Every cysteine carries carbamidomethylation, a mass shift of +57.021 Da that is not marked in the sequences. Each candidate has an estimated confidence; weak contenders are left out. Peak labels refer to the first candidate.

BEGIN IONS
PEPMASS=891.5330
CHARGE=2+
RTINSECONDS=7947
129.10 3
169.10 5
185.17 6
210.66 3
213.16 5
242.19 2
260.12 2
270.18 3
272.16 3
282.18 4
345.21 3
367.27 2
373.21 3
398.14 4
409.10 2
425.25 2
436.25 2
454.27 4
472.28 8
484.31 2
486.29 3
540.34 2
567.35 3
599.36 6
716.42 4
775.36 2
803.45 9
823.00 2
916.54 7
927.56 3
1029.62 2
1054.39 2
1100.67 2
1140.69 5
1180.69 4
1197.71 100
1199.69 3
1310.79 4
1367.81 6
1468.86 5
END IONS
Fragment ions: 716.42 y4, 803.45 y5 +S, 916.54 y6 +I, 1029.62 y7 +L, 1100.67 y8 +A, 1197.71 y9 +P, 599.36 y9(2+), 1310.79 y10 +L, 1367.81 y11 +G, 1468.86 y12 +T, 213.16 b2 +VL, 472.28 b5 +TTG, 1180.69 y9-NH3, 454.27 b5-H2O, 567.35 b6-H2O, 185.17 a2, 169.10 int. PA, 282.18 int. LPA
Peptide matches:
  VLTTGLPALISWIK[+114.0317]R - 90%
Precursor mass error: +3.6 ppm
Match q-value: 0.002
Protein match: Melittin (MELT, P01501)
Residues: 51-65
Organism: Apis mellifera

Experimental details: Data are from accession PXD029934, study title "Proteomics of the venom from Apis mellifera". The sample comes from Apis mellifera. Sample conditions: material: crude venom. The proteins were cleaved with trypsin. Source instrument: Q Exactive HF-X.